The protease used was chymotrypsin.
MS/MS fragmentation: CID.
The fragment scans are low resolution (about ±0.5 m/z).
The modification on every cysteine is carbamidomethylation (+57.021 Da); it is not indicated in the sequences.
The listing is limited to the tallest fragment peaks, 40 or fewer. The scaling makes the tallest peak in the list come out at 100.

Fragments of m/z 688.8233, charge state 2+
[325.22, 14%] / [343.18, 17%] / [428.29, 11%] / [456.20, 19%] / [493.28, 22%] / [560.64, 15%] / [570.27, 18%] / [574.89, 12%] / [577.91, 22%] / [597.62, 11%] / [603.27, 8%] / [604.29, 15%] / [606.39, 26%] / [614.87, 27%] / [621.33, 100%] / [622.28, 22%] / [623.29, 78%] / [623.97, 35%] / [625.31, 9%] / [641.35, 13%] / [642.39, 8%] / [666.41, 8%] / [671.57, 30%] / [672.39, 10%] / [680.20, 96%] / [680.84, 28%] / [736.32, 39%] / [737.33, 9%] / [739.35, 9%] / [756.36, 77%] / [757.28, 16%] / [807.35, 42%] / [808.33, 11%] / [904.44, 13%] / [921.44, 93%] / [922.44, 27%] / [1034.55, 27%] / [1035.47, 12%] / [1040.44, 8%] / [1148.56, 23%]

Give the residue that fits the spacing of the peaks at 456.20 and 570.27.
Observed difference: 114.07. Matching residue: asparagine (N). Residue mass: 114.04.

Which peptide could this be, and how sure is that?
MPNLNADQRNGF
Chance of being right: 99%

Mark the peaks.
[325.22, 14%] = b3-H2O / [343.18, 17%] = b3 / [428.29, 11%] = a4 / [456.20, 19%] = b4 / [493.28, 22%] = y4 / [560.64, 15%] = n/a / [570.27, 18%] = b5 / [574.89, 12%] = y10(2+) / [577.91, 22%] = b10(2+) / [597.62, 11%] = n/a / [603.27, 8%] = y5-H2O / [604.29, 15%] = y5-NH3 / [606.39, 26%] = b11(2+) / [614.87, 27%] = n/a / [621.33, 100%] = y5 / [622.28, 22%] = y5 isotope / [623.29, 78%] = y11(2+) or b6-H2O / [623.97, 35%] = n/a / [625.31, 9%] = n/a / [641.35, 13%] = b6 / [642.39, 8%] = n/a / [666.41, 8%] = n/a / [671.57, 30%] = n/a / [672.39, 10%] = n/a / [680.20, 96%] = parent-H2O(2+) / [680.84, 28%] = n/a / [736.32, 39%] = y6 / [737.33, 9%] = y6 isotope / [739.35, 9%] = b7-NH3 / [756.36, 77%] = b7 / [757.28, 16%] = b7 isotope / [807.35, 42%] = y7 / [808.33, 11%] = y7 isotope / [904.44, 13%] = y8-NH3 / [921.44, 93%] = y8 / [922.44, 27%] = y8 isotope / [1034.55, 27%] = y9 / [1035.47, 12%] = y9 isotope / [1040.44, 8%] = b9 / [1148.56, 23%] = y10

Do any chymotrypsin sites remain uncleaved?
1: after L4.